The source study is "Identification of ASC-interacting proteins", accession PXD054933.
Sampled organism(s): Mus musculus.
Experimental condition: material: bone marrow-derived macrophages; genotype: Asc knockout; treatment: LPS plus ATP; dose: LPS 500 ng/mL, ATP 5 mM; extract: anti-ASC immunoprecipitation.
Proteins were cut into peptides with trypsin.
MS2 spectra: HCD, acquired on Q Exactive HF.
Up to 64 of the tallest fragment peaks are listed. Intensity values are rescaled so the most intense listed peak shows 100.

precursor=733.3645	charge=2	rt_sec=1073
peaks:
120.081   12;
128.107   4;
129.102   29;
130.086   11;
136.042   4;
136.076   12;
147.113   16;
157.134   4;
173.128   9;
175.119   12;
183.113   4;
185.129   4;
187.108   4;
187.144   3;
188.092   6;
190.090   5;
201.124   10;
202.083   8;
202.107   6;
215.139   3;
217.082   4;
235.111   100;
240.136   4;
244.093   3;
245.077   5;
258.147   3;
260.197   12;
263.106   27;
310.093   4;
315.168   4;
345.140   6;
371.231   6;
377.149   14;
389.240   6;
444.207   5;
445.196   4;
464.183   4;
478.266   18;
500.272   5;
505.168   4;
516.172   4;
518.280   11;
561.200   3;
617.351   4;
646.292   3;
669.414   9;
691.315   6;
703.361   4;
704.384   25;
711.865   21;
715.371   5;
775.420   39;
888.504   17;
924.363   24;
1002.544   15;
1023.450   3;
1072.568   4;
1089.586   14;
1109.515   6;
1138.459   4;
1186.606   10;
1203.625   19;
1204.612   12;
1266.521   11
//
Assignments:
y1-H2O: 129.102
y1-NH3: 130.086
a1: 136.042
y1: 147.113
LA-CO internal: 157.134
LA internal: 185.129
SV internal: 187.108
NS internal: 202.083
a2: 235.111
ASV-H2O internal: 240.136
ASV internal: 258.147
y2: 260.197
b2: 263.106
SNL internal: 315.168
y3-H2O: 371.231
b3: 377.149
y3: 389.240
SVEE internal: 445.196
b4: 464.183
y4-H2O: 500.272
y4: 518.280
b5-NH3: 561.200
y5: 617.351
b6: 691.315
y6: 704.384
y7: 775.420
y8: 888.504
y9: 1002.544
y10: 1089.586
y11-NH3: 1186.606
y11: 1203.625
Top hit: M[Dioxidation]VNSNLASVEELK (85%)
Chemical formula: C60H104N16O24S | Precursor error: +1.0 ppm | Backbone bonds with an ion: 11 of 12 | Protein: Pyruvate dehydrogenase E1 component subunit alpha, somatic form, mitochondrial (Pdha1, P35486) | Location: 324-336 | Observed mass: 1464.714 Da | Residues whose order the peaks leave open: M1-V2